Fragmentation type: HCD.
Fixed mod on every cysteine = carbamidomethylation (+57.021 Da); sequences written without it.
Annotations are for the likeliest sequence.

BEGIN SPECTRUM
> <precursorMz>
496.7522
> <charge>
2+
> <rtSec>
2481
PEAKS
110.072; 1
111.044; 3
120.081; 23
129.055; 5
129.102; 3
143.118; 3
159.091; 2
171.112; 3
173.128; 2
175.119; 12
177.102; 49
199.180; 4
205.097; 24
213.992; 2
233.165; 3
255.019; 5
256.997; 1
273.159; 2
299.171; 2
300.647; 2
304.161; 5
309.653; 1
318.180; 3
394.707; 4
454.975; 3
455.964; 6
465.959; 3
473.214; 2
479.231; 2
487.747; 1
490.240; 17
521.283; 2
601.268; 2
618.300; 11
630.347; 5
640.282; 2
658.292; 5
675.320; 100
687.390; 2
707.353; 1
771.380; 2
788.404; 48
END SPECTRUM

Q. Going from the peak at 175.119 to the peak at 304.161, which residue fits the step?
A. A residue mass of 129.043, that of glutamate (E), matches the observed gap of 129.042.

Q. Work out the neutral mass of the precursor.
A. (m/z − 1.00728) × 2 = 991.490 Da.

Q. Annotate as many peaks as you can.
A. 675.32 (y5) | 177.10 (a2) | 788.40 (y6) | 205.10 (b2) | 120.08 (Imm-F) | 490.24 (y3) | 175.12 (y1) | 618.30 (y4) | 658.29 (y5-NH3) | 304.16 (y2) | 394.71 (y6 2+) | 318.18 (b3) | 171.11 (int LG) | 143.12 (int LG-CO) | 299.17 (int LGQ) | 771.38 (y6-NH3) | 159.09 (Imm-W) | 473.21 (y3-NH3) | 300.65 (y4-H2O 2+) | 601.27 (y4-NH3) | 309.65 (y4 2+) | 487.75 (p-H2O 2+)

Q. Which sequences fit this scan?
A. GFLGQWER (99%)

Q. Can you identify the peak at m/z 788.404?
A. m/z 788.404 = y6; the last 6 residues (LGQWER), charge 1+.

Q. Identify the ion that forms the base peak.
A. m/z 675.320 corresponds to y5, i.e. the last 5 residues (GQWER), charge 1+.

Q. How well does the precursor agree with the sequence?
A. Error in ppm: +2.3 (calculated m/z 496.7511).